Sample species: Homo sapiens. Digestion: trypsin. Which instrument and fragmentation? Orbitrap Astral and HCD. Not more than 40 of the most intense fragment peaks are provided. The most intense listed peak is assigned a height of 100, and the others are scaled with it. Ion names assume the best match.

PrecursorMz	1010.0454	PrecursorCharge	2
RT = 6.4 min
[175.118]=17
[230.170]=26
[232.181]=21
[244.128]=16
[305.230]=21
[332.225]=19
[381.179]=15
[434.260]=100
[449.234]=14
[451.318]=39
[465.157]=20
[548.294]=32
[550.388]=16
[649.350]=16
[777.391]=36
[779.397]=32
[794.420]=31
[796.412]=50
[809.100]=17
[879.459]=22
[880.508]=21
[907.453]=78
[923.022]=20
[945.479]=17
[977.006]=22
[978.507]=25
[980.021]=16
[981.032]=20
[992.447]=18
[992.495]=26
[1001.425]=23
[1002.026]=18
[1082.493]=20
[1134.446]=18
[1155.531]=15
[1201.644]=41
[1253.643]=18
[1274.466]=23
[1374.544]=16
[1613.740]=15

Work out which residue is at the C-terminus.
It is lysine (K).

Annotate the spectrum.
y1	451.318
y2	550.388
y5	880.508
b1	434.260
b2	548.294
b3	649.350
b4	796.412
b8	1253.643
b4-17	779.397
b5-18	879.459

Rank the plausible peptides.
(tmtpro)-ENTFTIENESVK(tmtpro)
Est. probability: 99%
Not ruled out: none

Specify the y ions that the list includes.
y1, y2 and y5.

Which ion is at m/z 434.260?
m/z 434.260 corresponds to b1, i.e. the first residue (E), charge 1+.